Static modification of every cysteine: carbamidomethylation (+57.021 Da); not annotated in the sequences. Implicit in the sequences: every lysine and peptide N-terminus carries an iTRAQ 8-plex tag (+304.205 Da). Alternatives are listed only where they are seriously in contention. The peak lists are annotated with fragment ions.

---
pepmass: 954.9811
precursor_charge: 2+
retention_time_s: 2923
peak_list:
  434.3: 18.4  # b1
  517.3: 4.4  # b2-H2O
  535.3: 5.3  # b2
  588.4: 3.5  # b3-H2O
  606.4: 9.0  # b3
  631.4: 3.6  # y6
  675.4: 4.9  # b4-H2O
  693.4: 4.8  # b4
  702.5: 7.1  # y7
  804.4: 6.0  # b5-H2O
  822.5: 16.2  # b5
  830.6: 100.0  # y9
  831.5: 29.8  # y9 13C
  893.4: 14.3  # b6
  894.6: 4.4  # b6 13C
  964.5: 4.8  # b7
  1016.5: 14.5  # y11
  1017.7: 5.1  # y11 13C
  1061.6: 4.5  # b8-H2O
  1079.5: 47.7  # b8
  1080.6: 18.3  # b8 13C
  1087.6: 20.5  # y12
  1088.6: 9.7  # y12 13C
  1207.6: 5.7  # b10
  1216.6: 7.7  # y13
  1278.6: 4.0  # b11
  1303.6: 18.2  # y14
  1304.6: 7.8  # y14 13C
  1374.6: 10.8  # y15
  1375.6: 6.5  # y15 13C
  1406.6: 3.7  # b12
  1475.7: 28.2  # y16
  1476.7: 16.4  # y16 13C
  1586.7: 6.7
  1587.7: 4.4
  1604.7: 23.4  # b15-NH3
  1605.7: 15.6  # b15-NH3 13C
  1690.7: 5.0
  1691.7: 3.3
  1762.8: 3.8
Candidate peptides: {"ETASEAADGAAQASGLR": "99%"}
PTMs: only the fixed ones
Chemical formula: C70[13C]7H129N24[15N]O31
Calculated monoisotopic mass: 1907.9492 Da
Matched intensity: 96%
Precursor neutral mass: 1907.948 Da
Residues the ladder does not order: G9-A10, A13-R17

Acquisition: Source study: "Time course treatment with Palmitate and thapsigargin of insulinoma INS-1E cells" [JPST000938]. Organism of origin: Rattus rattus. Sample details: material: INS-1E insulinoma cells; strain: INS-1E. Digest: trypsin. Note that the data were acquired on LTQ Orbitrap Velos with CID fragmentation. The fragment scans are low resolution (about ±0.5 m/z).